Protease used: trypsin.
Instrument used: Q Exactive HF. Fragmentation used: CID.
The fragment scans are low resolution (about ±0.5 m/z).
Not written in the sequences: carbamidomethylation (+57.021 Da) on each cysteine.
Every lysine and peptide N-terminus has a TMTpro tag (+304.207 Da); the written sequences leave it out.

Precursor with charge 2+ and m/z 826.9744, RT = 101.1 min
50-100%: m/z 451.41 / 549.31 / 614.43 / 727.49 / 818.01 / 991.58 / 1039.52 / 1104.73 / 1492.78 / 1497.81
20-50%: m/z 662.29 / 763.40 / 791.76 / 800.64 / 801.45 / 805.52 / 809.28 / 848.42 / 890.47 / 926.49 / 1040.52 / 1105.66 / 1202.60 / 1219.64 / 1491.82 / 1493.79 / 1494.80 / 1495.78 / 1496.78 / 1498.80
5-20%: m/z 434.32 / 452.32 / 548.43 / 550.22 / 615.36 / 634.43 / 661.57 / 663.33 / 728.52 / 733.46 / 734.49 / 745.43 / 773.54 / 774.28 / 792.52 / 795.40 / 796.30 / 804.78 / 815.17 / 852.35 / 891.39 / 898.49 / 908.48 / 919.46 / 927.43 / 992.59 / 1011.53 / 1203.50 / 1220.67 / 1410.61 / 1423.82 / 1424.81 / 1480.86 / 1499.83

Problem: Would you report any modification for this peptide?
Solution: None.

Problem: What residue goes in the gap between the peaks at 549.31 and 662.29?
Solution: Taking the difference yields 112.98, in agreement with leucine or isoleucine (L/I), residue mass 113.08.

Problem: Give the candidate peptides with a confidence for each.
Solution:
- EDITYLYK (0.99)

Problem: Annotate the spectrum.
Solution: b_1 or y_1-NH3 at 434.32 | y_1 at 451.41 | y_1+i at 452.32 | b_2 at 549.31 | b_2+i at 550.22 | y_2 at 614.43 | y_2+i at 615.36 | a_3 at 634.43 | b_3 at 662.29 | b_3+i at 663.33 | y_3 at 727.49 | y_3+i at 728.52 | b_4-H2O at 745.43 | b_4 at 763.40 | prec-H2O²⁺ at 818.01 | y_4 at 890.47 | y_4+i at 891.39 | a_5 at 898.49 | b_5-H2O at 908.48 | b_5 at 926.49 | b_5+i at 927.43 | y_5 at 991.58 | y_5+i at 992.59 | a_6 at 1011.53 | b_6 at 1039.52 | b_6+i at 1040.52 | y_6 at 1104.73 | y_6+i at 1105.66 | b_7 at 1202.60 | b_7+i at 1203.50 | y_7 at 1219.64 | y_7+i at 1220.67